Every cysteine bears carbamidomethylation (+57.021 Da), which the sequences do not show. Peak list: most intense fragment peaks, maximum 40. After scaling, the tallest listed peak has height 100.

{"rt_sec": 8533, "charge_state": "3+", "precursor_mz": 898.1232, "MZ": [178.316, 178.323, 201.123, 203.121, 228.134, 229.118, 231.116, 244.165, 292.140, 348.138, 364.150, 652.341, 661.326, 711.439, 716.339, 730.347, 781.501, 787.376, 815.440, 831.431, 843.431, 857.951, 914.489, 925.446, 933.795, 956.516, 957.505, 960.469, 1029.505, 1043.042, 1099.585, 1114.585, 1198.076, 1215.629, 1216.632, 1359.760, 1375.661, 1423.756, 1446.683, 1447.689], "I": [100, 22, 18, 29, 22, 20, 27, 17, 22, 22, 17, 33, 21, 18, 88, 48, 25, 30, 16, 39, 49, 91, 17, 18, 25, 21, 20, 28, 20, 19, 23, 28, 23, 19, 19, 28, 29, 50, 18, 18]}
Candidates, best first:
#1 MSFELEQLPGHPLLAELAPEAM[Oxidation]PR, probability 0.90
Elemental formula: C120H190N30O36S2
Theoretical neutral mass: 2691.3400 Da
Mass error: +2.9 ppm
Intensity explained: 38%
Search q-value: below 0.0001
Ions assigned: y6 at 716.339, y7 at 787.376, y9 at 1029.505, y13 at 1423.756, y16^2+ at 857.951, y17^2+ at 914.489, y19^2+ at 1043.042, y20^2+ at 1099.585, y6-CH4SO at 652.341, y13-CH4SO at 1359.760, b3-H2O at 348.138, int PGH at 292.140, int SFE at 364.150

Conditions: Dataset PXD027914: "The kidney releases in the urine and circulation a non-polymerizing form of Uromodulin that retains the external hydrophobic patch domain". Recorded for this sample: organism: Homo sapiens; method: Orbitrap Fusion Lumos, trypsin digest, EThcD. Protein digestion was performed with trypsin. Precursor fragmentation: HCD.